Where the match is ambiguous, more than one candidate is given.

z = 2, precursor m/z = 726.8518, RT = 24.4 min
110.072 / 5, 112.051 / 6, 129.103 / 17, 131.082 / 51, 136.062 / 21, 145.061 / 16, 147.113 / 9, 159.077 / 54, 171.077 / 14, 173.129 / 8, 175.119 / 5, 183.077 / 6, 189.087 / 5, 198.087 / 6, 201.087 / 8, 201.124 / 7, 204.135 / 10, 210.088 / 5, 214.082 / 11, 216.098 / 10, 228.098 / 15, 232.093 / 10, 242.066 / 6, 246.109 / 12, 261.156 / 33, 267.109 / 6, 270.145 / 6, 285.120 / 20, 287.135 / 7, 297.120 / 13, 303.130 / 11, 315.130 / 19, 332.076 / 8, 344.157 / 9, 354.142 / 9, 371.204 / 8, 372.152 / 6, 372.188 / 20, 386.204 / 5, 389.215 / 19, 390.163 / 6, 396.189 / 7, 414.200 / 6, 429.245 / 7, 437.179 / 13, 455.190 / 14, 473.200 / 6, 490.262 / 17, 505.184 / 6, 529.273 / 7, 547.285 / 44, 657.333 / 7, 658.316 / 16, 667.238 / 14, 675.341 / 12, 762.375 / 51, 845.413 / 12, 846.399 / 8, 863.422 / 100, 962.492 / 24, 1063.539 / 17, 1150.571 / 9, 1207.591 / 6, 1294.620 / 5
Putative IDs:
1. SASGSTVTSQGTQGGK (confidence 0.99)
PTMs: none
Elemental formula: C56H97N19O26
Backbone bonds with an ion: 14 of 15
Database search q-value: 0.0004
Observed mass: 1451.689 Da
Stretches of unproven order: S1-A2
Fragment assignments: 147.113 y1; 204.135 y2; 261.156 y3; 389.215 y4; 490.262 y5; 547.285 y6; 675.341 y7; 762.375 y8; 863.422 y9; 962.492 y10; 1063.539 y11; 1150.571 y12; 1207.591 y13; 1294.620 y14; 159.077 b2; 246.109 b3; 303.130 b4; 390.163 b5; 129.103 y1-H2O; 371.204 y4-H2O; 372.188 y4-NH3; 529.273 y6-H2O; 657.333 y7-H2O; 658.316 y7-NH3; 845.413 y9-H2O; 846.399 y9-NH3; 228.098 b3-H2O; 285.120 b4-H2O; 372.152 b5-H2O; 473.200 b6-H2O; 131.082 a2; 145.061 int SG; 171.077 int ST-H2O; 173.129 int TV-CO; 189.087 int ST; 198.087 int SQ-H2O; 201.124 int TV; 214.082 int SGS-H2O; 216.098 int SQ; 232.093 int SGS; 287.135 int QGT; 344.157 int GTQG

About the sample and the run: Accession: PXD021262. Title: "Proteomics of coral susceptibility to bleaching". Peptides were generated by digestion with trypsin. The instrument was Q Exactive, and the fragmentation method was HCD.